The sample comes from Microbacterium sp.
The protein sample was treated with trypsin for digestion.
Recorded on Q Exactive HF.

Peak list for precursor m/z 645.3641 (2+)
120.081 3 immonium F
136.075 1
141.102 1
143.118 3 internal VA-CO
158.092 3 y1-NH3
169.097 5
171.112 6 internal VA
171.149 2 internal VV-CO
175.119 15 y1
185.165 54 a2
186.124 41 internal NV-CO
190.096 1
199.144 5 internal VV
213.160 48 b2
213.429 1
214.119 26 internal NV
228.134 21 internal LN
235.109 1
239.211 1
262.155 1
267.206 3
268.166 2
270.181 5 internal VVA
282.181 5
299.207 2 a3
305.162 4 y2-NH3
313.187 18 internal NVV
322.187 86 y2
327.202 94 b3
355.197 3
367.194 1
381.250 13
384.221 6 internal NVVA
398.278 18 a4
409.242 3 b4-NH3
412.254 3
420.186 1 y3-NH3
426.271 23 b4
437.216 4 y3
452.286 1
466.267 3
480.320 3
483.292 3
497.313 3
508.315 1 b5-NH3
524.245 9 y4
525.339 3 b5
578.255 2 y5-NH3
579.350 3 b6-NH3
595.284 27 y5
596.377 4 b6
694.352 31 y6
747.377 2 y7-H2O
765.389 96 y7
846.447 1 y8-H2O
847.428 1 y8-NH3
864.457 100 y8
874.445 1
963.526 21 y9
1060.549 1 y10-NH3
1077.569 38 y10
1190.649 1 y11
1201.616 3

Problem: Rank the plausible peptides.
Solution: VLNVVAVASDFR, firm

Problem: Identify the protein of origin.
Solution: Phosphoribosylamine--glycine ligase (purD, A0A4Y4B4H3, Microbacterium maritypicum), residues 384 to 395.